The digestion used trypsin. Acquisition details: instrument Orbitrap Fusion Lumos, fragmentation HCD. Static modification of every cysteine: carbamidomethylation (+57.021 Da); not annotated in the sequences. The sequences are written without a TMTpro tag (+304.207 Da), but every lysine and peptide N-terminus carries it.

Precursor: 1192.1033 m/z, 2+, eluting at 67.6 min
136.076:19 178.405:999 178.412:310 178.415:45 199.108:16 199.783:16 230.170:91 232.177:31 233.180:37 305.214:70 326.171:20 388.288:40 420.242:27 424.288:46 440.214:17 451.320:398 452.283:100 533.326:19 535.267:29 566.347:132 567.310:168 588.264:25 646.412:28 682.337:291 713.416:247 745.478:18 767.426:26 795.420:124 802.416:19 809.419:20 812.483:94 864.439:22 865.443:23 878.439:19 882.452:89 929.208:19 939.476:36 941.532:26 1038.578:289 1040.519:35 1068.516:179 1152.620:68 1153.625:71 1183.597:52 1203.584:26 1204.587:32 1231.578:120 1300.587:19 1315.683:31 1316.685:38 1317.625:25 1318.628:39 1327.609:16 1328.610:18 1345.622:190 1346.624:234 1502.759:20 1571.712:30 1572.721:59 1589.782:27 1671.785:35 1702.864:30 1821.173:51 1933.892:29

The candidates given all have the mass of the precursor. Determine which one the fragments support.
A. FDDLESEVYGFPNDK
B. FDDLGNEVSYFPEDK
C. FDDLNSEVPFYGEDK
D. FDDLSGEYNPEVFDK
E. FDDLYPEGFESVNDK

D = FDDLSGEYNPEVFDK. Counting the matched b and y ions gives 6 for A, 6 for B, 6 for C, 18 for D and 6 for E.

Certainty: confident
Matched peaks: 451.320 y1, 566.347 y2, 713.416 y3, 812.483 y4, 941.532 y5, 1038.578 y6, 1152.620 y7, 1315.683 y8, 452.283 b1, 567.310 b2, 682.337 b3, 795.420 b4, 882.452 b5, 939.476 b6, 1068.516 b7, 1231.578 b8, 1345.622 b9, 1571.712 b11, 864.439 b5-H2O, 1327.609 b9-H2O, 424.288 a1, 767.426 a4, 1040.519 a7, 1203.584 a8, 1317.625 a9, 1183.597 precursor-NH3(2+), 326.171 int(PEV), 440.214 int(NPEV), 588.264 int(PEVFD), 136.076 Y immonium, 305.214 tag ion, 865.443 b5-H2O M+1, 1153.625 y7 M+1, 1204.587 a8 M+1, 1316.685 y8 M+1, 1318.628 a9 M+1, 1328.610 b9-H2O M+1, 1346.624 b9 M+1